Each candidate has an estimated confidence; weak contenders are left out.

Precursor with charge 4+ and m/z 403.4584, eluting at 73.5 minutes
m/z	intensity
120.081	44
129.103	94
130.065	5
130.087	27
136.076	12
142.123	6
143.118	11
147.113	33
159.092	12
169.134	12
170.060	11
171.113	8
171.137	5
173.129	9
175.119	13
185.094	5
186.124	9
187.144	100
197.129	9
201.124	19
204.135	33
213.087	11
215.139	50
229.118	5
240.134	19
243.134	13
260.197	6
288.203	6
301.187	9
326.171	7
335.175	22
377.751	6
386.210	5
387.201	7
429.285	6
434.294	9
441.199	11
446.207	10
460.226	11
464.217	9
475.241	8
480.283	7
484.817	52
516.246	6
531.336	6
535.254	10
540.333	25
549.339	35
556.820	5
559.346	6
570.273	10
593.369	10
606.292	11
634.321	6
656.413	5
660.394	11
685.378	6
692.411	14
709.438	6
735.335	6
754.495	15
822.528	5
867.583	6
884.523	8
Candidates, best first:
1. TIEKFEKEAAEMGK, probability 0.99
Modified residues: none
Calculated mass: 1609.8022 Da
Precursor mass error: +1.4 ppm
Explained intensity: 50%
Backbone bonds with an ion: 10 of 13
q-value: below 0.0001
Observed mass: 1609.804 Da
Order taken from the database: T1-I2, F5-K7
Assigned peaks:
120.081	44	imm. F
129.103	94	y1-H2O
130.065	5	?
130.087	27	y1-NH3
136.076	12	?
142.123	6	?
143.118	11	?
147.113	33	y1
159.092	12	?
169.134	12	?
170.060	11	?
171.113	8	?
171.137	5	?
173.129	9	?
175.119	13	?
185.094	5	?
186.124	9	y2-H2O
187.144	100	a2
197.129	9	b2-H2O
201.124	19	?
204.135	33	y2
213.087	11	?
215.139	50	b2
229.118	5	?
240.134	19	?
243.134	13	?
260.197	6	?
288.203	6	?
301.187	9	?
326.171	7	b3-H2O
335.175	22	y3
377.751	6	?
386.210	5	?
387.201	7	?
429.285	6	?
434.294	9	?
441.199	11	?
446.207	10	y4-H2O
460.226	11	?
464.217	9	y4
475.241	8	?
480.283	7	?
484.817	52	?
516.246	6	?
531.336	6	?
535.254	10	y5
540.333	25	?
549.339	35	?
556.820	5	?
559.346	6	?
570.273	10	y10++
593.369	10	?
606.292	11	y6
634.321	6	y11++
656.413	5	?
660.394	11	?
685.378	6	?
692.411	14	?
709.438	6	?
735.335	6	y7
754.495	15	?
822.528	5	?
867.583	6	?
884.523	8	?

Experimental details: Species listed for the study: Homo sapiens and Mus musculus. Proteins were cut into peptides with trypsin. The peptides were measured on Q Exactive.